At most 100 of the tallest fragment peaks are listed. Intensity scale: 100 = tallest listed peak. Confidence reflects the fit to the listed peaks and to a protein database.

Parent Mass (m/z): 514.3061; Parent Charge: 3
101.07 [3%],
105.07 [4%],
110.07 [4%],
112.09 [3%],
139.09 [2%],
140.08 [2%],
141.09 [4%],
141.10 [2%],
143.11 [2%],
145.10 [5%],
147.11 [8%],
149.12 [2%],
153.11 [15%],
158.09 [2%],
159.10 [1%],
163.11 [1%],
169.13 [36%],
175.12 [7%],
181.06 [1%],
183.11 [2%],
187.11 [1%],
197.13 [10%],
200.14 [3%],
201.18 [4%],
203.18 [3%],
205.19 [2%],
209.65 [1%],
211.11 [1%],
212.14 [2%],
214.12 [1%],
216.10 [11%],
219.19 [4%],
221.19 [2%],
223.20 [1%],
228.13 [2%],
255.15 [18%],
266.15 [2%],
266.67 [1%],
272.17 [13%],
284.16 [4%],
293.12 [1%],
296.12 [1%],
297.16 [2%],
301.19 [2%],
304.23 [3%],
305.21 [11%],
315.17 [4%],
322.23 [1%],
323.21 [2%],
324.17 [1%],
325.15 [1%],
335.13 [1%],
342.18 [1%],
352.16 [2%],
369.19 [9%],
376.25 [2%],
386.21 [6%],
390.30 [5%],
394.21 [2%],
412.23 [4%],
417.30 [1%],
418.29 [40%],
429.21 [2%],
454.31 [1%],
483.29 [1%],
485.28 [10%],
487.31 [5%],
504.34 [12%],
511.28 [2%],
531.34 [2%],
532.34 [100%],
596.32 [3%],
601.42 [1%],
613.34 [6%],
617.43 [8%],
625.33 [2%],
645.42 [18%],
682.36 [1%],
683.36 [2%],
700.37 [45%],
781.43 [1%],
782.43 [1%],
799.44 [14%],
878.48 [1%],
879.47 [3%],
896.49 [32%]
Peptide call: [iTRAQ8plex]-LNIPVSQVNPR (0.99)
Modifications: an iTRAQ 8-plex tag on the N-terminus
Chemical formula: C61[13C]7H117N20[15N]O19
Share of listed intensity explained: 77%
Measured neutral mass: 1539.896 Da
Peak assignments: 101.07 imm(Q), 112.09 imm(R-NH3), 158.09 y1-NH3, 169.13 int(PV-CO), 175.12 y1, 187.11 int(VS), 197.13 int(PV), 200.14 int(NI-CO), 214.12 int(VN), 216.10 int(SQ), 228.13 int(NI), 255.15 y2-NH3, 266.15 int(PVS-H2O), 272.17 y2, 284.16 int(PVS), 297.16 int(VSQ-H2O), 315.17 int(VSQ), 342.18 y6-NH3²⁺, 369.19 y3-NH3, 386.21 y3, 390.30 a1, 418.29 b1, 429.21 int(SQVN), 485.28 y4, 504.34 a2, 511.28 int(PVSQV), 532.34 b2, 596.32 y5-NH3, 613.34 y5, 617.43 a3, 625.33 int(PVSQVN), 645.42 b3, 682.36 y6-H2O, 700.37 y6, 781.43 y7-H2O, 799.44 y7, 878.48 y8-H2O, 879.47 y8-NH3, 896.49 y8

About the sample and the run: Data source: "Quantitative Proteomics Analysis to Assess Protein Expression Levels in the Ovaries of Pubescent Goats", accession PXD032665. The analysed material came from Capra hircus. Recorded for this sample: strain: Anhui white goat; material: ovary; itraq mix: prepubertal and pubertal ovaries. The proteins had been digested by trypsin. Note that the instrument was Q Exactive HF.